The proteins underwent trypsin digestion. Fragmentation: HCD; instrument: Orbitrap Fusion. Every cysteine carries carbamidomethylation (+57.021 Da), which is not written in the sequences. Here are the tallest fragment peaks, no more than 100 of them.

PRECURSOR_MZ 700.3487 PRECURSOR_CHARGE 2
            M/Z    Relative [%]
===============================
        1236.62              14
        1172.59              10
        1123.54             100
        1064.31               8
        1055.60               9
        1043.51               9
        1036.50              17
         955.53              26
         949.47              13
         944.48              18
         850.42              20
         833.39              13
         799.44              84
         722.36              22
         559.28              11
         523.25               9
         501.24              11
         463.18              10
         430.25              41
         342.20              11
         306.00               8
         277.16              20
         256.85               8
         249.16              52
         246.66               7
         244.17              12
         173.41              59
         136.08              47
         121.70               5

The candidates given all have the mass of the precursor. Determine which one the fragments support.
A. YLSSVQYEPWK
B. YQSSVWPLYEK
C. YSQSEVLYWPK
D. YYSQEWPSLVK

Answer: A (YLSSVQYEPWK). Count the b and y ions that match: 9 for A, 1 for B, 3 for C and 1 for D.

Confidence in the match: firm
Fragment matches: 136.08 is immonium Y | 249.16 is a2 | 277.16 is b2 | 430.25 is y3 | 559.28 is y4 | 722.36 is y5 | 833.39 is y6-NH3 | 850.42 is y6 | 949.47 is y7 | 1036.50 is y8 | 1123.54 is y9 | 1236.62 is y10